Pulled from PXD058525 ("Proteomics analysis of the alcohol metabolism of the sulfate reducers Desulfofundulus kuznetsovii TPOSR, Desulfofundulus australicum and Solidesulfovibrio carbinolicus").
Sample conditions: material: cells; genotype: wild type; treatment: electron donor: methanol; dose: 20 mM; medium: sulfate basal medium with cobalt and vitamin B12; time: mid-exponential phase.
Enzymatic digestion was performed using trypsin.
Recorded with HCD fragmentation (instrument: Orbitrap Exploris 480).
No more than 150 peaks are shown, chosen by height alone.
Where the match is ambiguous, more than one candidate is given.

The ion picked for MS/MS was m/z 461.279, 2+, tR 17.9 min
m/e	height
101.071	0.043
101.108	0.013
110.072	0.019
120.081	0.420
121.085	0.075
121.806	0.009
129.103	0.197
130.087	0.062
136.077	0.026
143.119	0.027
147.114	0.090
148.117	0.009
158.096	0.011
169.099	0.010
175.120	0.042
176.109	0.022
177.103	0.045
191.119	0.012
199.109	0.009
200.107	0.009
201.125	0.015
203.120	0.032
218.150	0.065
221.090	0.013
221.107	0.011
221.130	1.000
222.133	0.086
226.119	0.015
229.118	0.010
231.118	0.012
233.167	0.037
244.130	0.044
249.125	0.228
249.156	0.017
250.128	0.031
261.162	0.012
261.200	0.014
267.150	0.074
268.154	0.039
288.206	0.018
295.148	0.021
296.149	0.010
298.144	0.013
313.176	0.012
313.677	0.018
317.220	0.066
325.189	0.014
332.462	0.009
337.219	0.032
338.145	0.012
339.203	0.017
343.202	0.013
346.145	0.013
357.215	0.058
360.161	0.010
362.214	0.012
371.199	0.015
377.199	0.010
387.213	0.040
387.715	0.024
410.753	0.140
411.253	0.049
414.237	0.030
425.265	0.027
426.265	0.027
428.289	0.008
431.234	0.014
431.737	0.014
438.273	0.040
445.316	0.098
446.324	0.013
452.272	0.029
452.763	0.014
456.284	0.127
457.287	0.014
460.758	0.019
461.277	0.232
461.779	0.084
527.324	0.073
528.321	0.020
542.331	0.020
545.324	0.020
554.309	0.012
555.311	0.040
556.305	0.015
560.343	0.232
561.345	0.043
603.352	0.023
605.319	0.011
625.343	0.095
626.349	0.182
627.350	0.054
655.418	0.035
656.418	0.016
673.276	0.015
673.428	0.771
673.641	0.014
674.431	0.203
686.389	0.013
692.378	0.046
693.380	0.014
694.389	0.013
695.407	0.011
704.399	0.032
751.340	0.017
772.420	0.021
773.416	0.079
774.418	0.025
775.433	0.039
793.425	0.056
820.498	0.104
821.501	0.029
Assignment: TFLDKVAK
P(correct): 99%
PTMs: none | Molecular formula: C43H72N10O12 | Calculated mass: 920.5331 Da | Intensity explained: 74% | Bonds covered: 7 of 7 | Observed mass: 920.543 Da | Order not shown by the fragments: none
Peak identities: [(147.11, "y1"), (218.15, "y2"), (317.22, "y3"), (445.32, "y4"), (560.34, "y5"), (673.43, "y6"), (337.22, "y6++"), (820.50, "y7"), (410.75, "y7++"), (249.13, "b2"), (362.21, "b3"), (704.40, "b6"), (775.43, "b7"), (129.10, "y1-H2O"), (130.09, "y1-NH3"), (201.13, "y2-NH3"), (428.29, "y4-NH3"), (542.33, "y5-H2O"), (655.42, "y6-H2O"), (231.12, "b2-H2O"), (686.39, "b6-H2O"), (221.13, "a2"), (452.27, "precursor-H2O++"), (452.76, "precursor-NH3++"), (461.28, "precursor++"), (229.12, "int LD"), (233.17, "int FL-CO"), (244.13, "int DK"), (261.16, "int FL"), (343.20, "int DKV"), (357.22, "int LDK"), (414.24, "int DKVA"), (456.28, "int LDKV"), (101.11, "imm(K)"), (120.08, "imm(F)"), (121.09, "imm(F) iso1"), (148.12, "y1 iso1"), (222.13, "a2 iso1"), (250.13, "b2 iso1"), (411.25, "y7++ iso1"), (446.32, "y4 iso1"), (457.29, "int LDKV iso1"), (461.78, "precursor++ iso1"), (561.35, "y5 iso1"), (656.42, "y6-H2O iso1"), (674.43, "y6 iso1"), (821.50, "y7 iso1")]